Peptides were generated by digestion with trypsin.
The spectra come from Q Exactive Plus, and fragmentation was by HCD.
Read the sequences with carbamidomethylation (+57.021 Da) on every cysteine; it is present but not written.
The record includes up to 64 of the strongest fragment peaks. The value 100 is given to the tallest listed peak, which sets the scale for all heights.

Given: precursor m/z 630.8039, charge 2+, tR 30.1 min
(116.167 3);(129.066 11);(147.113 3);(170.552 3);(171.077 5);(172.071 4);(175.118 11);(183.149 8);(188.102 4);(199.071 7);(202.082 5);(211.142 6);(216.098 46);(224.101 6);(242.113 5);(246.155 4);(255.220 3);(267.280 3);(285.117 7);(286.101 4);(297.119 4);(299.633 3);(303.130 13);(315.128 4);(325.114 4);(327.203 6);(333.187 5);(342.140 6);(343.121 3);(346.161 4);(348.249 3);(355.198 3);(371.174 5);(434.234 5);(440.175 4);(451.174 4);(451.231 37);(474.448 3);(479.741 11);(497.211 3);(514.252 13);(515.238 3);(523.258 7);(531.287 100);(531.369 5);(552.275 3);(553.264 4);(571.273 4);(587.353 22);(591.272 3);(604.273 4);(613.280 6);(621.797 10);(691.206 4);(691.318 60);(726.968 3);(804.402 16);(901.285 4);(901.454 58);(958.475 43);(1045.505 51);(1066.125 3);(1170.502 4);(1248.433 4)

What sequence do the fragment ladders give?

The precursor, m/z 630.8039 with charge state 2+, has neutral mass 1259.593 Da.

The y series goes from the C-terminus, and its starting value is water plus a proton (19.018):
y1 175.118: +156.100 = R
y2 246.155: +71.037 = A
y3 333.187: +87.032 = S
y4 434.234: +101.047 = T
y5 531.287: +97.053 = P
y6 691.318: +160.031 = C(+57.02)
y7 804.402: +113.084 = L/I
y8 901.454: +97.052 = P
y9 958.475: +57.021 = G
y10 1045.505: +87.030 = S
Delta (MH+ - last y): 215.10 = possibly N + T, or Q + S

b ladder, read from the N-terminal end, beginning with a proton (1.007):
b2 216.098: +215.091 = possibly N + T, or Q + S
b3 303.130: +87.032 = S

What the steps support is <215.091>SGPLCPTSAR; they leave the rest open. Mass does not tell L from I, so L stands for either.

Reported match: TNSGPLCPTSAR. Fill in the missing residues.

TN accounts for the 215.091 gap (calc. 215.091).
Total: 1259.593 Da calculated, 1259.593 Da from the precursor.

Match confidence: 0.99
Peak assignments: y1 = 175.118, internal PL-CO = 183.149, a2 = 188.102, b2-NH3 = 199.071, internal NS = 202.082, internal PL = 211.142, b2 = 216.098, internal SGP-H2O = 224.101, internal SGP = 242.113, y2 = 246.155, b3-H2O = 285.117, b3-NH3 = 286.101, b3 = 303.130, y3 = 333.187, b4-H2O = 342.140, b4-NH3 = 343.121, y6++ = 346.161, internal SGPL = 355.198, internal PLC = 371.174, y4 = 434.234, b5-NH3 = 440.175, y8++ = 451.231, y9++ = 479.741, y10++ = 523.258, y5 = 531.287, b6-H2O = 552.275, b6-NH3 = 553.264, y11-H2O++ = 571.273, parent-H2O++ = 621.797, y6 = 691.318, y7 = 804.402, y8 = 901.454, y9 = 958.475, y10 = 1045.505